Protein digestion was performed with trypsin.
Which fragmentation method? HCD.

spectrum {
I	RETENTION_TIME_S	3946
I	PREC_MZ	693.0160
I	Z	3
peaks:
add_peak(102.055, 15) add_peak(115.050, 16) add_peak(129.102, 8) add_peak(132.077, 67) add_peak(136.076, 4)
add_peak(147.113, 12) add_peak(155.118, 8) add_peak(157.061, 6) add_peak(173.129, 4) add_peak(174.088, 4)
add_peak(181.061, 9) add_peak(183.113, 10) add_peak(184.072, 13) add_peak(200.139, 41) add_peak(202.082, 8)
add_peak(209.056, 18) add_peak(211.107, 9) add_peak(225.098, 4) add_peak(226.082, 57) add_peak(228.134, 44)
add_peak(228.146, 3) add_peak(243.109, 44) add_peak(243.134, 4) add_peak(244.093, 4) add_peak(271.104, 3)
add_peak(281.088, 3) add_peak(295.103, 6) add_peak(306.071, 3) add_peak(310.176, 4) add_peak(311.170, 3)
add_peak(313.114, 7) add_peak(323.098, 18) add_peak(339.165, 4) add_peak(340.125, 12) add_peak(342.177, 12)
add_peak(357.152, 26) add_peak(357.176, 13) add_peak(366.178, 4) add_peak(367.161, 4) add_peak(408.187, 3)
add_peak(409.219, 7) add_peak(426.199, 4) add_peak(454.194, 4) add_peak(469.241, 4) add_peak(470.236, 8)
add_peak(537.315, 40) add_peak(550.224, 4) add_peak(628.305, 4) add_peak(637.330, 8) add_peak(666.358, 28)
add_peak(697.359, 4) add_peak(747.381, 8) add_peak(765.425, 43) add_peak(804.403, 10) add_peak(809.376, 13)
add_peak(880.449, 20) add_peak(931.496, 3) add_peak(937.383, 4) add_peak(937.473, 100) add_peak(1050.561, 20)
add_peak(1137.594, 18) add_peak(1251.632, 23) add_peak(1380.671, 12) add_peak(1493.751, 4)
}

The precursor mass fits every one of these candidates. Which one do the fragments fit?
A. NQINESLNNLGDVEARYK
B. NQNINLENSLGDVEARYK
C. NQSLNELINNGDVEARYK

B; NQNINLENSLGDVEARYK. Matches (b and y ions) = 12 for A, 19 for B and 9 for C.

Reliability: very high, 99%
Assignments:
imm. E: 102.055
y1-18: 129.102
imm. Y: 136.076
y1: 147.113
internal NS-28: 174.088
internal NS-18: 184.072
internal NI-28: 200.139
internal NS: 202.082
b2-18: 225.098
b2-17: 226.082
internal NI: 228.134
internal AR: 228.146
b2: 243.109
internal LE: 243.134
internal EN: 244.093
y2: 310.176
internal NLE-18: 339.165
b3-17: 340.125
internal NIN: 342.177
b3: 357.152
internal NLE: 357.176
y8^2+: 469.241
b4: 470.236
y4: 537.315
y5: 666.358
b6: 697.359
y13^2+: 747.381
y6: 765.425
y14^2+: 804.403
b7-17: 809.376
y7: 880.449
y8: 937.473
y9: 1050.561
y10: 1137.594
y11: 1251.632
y12: 1380.671
y13: 1493.751